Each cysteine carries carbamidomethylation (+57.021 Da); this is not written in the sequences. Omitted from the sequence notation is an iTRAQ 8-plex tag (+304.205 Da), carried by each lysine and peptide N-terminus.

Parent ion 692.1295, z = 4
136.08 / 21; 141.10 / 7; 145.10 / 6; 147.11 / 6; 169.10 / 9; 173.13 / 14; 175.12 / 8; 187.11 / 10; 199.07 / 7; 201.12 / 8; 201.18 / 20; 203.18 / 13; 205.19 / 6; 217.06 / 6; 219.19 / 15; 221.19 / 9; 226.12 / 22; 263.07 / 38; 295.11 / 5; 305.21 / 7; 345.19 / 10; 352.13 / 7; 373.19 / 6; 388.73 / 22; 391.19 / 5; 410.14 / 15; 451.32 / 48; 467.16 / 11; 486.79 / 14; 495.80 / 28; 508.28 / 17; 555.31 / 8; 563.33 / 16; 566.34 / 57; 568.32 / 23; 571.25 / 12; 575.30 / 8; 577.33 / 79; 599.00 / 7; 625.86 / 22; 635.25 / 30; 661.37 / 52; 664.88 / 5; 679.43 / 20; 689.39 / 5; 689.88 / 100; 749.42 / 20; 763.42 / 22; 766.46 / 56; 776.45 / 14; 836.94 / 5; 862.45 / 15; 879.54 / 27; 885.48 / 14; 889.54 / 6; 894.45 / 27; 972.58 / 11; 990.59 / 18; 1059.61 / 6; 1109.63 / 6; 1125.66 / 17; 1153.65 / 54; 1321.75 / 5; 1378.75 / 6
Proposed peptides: {"VRTDITYPAGFM[+15.9949]DVISIDK": 0.99}
PTMs: oxidation on M12
Matched intensity: 78%
Bond coverage: 15 of 18
Residues the ladder does not order: V1-D4
Matched peaks:
136.08 / 21 <Y immonium>; 141.10 / 7 <int PA-28>; 145.10 / 6 <none>; 147.11 / 6 <none>; 169.10 / 9 <int PA>; 173.13 / 14 <int IS-28>; 175.12 / 8 <none>; 187.11 / 10 <none>; 199.07 / 7 <none>; 201.12 / 8 <int IS>; 201.18 / 20 <none>; 203.18 / 13 <none>; 205.19 / 6 <none>; 217.06 / 6 <none>; 219.19 / 15 <none>; 221.19 / 9 <none>; 226.12 / 22 <int PAG>; 263.07 / 38 <int M[+15.9949]D>; 295.11 / 5 <int FM[+15.9949]>; 305.21 / 7 <cleaved tag>; 345.19 / 10 <none>; 352.13 / 7 <int GFM[+15.9949]>; 373.19 / 6 <int RTD>; 388.73 / 22 <b4^2>; 391.19 / 5 <none>; 410.14 / 15 <int FM[+15.9949]D>; 451.32 / 48 <y1>; 467.16 / 11 <int GFM[+15.9949]D>; 486.79 / 14 <b6-18^2>; 495.80 / 28 <b6^2>; 508.28 / 17 <none>; 555.31 / 8 <none>; 563.33 / 16 <none>; 566.34 / 57 <y2>; 568.32 / 23 <b7-18^2>; 571.25 / 12 <none>; 575.30 / 8 <none>; 577.33 / 79 <b7^2>; 599.00 / 7 <none>; 625.86 / 22 <b8^2>; 635.25 / 30 <int PAGFM[+15.9949]D>; 661.37 / 52 <b9^2>; 664.88 / 5 <none>; 679.43 / 20 <y3>; 689.39 / 5 <none>; 689.88 / 100 <b10^2>; 749.42 / 20 <none>; 763.42 / 22 <b11^2>; 766.46 / 56 <y4>; 776.45 / 14 <b4>; 836.94 / 5 <b12^2>; 862.45 / 15 <none>; 879.54 / 27 <y5>; 885.48 / 14 <none>; 889.54 / 6 <b5>; 894.45 / 27 <b13^2>; 972.58 / 11 <b6-18>; 990.59 / 18 <b6>; 1059.61 / 6 <none>; 1109.63 / 6 <none>; 1125.66 / 17 <a7>; 1153.65 / 54 <b7>; 1321.75 / 5 <b9>; 1378.75 / 6 <b10>

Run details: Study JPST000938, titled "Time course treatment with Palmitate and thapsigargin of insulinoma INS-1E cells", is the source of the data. Derived from Rattus rattus. Sample details: material: INS-1E insulinoma cells; strain: INS-1E. Peptides were produced with trypsin as the protease. Instrument: LTQ Orbitrap Velos (fragmentation by HCD).